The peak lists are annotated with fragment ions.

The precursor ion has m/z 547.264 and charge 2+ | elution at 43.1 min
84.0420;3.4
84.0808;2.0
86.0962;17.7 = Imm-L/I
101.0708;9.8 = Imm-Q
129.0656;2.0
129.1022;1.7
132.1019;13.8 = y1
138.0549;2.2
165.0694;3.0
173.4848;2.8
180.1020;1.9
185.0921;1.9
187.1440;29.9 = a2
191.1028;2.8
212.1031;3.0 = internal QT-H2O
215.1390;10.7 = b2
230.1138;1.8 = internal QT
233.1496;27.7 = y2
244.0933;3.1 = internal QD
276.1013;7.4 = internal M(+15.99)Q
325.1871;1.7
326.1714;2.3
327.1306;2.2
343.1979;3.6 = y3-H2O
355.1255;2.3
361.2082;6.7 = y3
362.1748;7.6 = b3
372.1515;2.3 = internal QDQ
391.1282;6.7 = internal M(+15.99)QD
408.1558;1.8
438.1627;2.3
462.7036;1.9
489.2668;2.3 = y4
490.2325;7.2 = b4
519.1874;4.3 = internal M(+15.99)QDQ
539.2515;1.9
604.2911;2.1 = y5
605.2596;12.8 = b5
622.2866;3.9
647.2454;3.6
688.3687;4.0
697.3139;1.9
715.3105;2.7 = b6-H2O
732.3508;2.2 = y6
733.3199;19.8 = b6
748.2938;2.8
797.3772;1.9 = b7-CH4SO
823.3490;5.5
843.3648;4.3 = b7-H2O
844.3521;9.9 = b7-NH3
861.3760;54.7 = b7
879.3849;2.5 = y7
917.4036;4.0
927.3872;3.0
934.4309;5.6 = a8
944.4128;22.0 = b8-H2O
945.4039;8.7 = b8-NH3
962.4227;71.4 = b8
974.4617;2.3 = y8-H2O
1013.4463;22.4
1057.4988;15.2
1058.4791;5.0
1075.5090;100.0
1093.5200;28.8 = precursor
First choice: TLM(+15.99)QDQQTL
How sure: high, 99%
Close rivals: none found
PTMs: oxidation on M3
Calculated mass: 1092.5121 Da
Intensity explained: 66%
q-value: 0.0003
From protein: Pericentriolar material 1 protein (PCM1, Q15154)
Residues: 1019-1027
Protein's organism: Homo sapiens
Order not fixed by the main ion series: T1-L2

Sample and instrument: The sample derives from Homo sapiens. The sample: run type: fraction series; strain: SK-N-MC expressing HLA-A*02:01; material: cells; health: Ewing sarcoma; treatment: untreated; extract: HLA class I peptides (bb7.2 immunoprecipitation); fraction: 6. No protease was used to prepare these peptides. These spectra were measured on Orbitrap Fusion.